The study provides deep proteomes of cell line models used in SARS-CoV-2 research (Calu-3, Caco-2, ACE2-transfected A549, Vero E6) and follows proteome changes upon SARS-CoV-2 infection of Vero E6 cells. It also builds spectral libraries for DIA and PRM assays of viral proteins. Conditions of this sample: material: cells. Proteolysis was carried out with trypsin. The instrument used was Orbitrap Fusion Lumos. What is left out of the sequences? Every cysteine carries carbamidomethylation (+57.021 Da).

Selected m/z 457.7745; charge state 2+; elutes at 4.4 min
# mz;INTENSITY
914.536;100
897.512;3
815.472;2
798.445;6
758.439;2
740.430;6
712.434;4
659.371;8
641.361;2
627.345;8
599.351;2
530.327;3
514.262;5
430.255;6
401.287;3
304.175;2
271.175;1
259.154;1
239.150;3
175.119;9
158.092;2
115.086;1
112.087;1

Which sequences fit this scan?
VREELLR (0.99)

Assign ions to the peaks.
112.087 = imm R-NH3; 158.092 = y(1)-NH3; 175.119 = y(1); 239.150 = b(2)-NH3; 271.175 = y(2)-NH3; 401.287 = y(3); 514.262 = b(4); 530.327 = y(4); 599.351 = a(5); 627.345 = b(5); 641.361 = y(5)-H2O; 659.371 = y(5); 712.434 = a(6); 740.430 = b(6); 798.445 = y(6)-NH3; 815.472 = y(6); 914.536 = precursor

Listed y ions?
y1, y3, y4, y5 and y6.

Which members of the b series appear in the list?
b4, b5 and b6.

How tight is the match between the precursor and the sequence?
The m/z should be 457.7745 in theory, so the error is -0.1 ppm.

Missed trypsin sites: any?
1 altogether: after R2.